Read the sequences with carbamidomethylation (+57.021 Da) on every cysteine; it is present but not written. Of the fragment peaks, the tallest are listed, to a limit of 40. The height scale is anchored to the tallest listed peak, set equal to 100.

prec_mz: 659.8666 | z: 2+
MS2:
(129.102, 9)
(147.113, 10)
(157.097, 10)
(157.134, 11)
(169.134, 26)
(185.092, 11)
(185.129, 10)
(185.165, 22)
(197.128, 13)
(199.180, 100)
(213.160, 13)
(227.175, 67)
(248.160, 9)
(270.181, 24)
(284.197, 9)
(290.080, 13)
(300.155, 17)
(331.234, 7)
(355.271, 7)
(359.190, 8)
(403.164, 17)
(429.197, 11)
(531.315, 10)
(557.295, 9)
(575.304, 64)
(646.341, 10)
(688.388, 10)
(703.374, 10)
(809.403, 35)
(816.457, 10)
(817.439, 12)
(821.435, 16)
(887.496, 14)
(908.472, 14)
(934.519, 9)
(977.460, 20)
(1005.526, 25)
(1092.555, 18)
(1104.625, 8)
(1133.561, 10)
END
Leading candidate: LLSPVYDAELAK
Reliability: very high, 99%
Mods: none | Molecular formula: C61H99N13O19 | Calculated mass: 1317.7180 Da | Precursor mass error: +0.5 ppm | Intensity explained: 55% | Neutral mass: 1317.719 Da | Order not fixed by the main ion series: A8-E9, L10-A11
Peak assignments:
129.102  y1-18
147.113  y1
157.097  int SP-28
157.134  int LA-28
169.134  int PV-28
185.092  int SP
185.129  int LA
197.128  int PV
199.180  a2
227.175  b2
331.234  y3
429.197  int DAEL
531.315  y5
646.341  y6
809.403  y7
908.472  y8
1005.526  y9
1092.555  y10

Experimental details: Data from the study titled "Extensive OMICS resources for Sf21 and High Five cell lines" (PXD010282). The study's record names Spodoptera frugiperda and Trichoplusia ni. Experimental condition: strain: Sf21; material: cells; extract: tryptic peptides, high pH reversed-phase prefractionated; method: MaxQuant Andromeda peak list, HCD FTMS. The peptides result from digestion with trypsin. Charge deconvolution was applied to those fragments whose charge was readable.